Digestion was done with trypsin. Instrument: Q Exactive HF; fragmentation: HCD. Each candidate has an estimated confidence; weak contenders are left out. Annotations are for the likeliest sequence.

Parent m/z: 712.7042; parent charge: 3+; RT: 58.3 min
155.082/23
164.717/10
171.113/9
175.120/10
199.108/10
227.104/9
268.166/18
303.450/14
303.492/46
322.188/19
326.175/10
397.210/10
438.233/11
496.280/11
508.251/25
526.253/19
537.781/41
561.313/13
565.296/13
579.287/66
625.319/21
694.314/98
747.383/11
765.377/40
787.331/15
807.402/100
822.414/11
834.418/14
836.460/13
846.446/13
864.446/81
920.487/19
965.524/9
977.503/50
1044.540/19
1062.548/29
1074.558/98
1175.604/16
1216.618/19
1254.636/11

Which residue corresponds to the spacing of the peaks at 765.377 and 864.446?
The observed gap, 99.069, agrees with the residue mass of valine (V), 99.068.

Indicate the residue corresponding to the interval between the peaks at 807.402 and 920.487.
The observed gap, 113.085, agrees with the residue mass of leucine or isoleucine (L/I), 113.084.

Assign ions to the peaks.
  175.120 y1 +R
  322.188 y2 +F
  508.251 y4 +GE
  579.287 y5 +A
  694.314 y6 +D
  807.402 y7 +L
  920.487 y8 +I
  977.503 y9 +G
  1074.558 y10 +P
  537.781 y10^2+
  1175.604 y11 +T
  565.296 b5
  765.377 b7 +AE
  864.446 b8 +V
  1062.548 b10 +PT
  1216.618 b12 +PG
  1254.636 y12-18
  1044.540 b10-18
  155.082 PG internal
  171.113 VA internal
  199.108 PT internal
  227.104 PE internal
  268.166 PGI internal
  397.210 PEVA internal
  496.280 PGILD internal
  526.253 PEVAE internal
  625.319 PEVAEV internal

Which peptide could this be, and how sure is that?
- [Gln->pyro-Glu]-QKPEVAEVPTPGILDAGEFR - 0.99

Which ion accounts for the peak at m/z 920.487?
It is y8 at m/z 920.487: the last 8 residues (ILDAGEFR), charge 1+.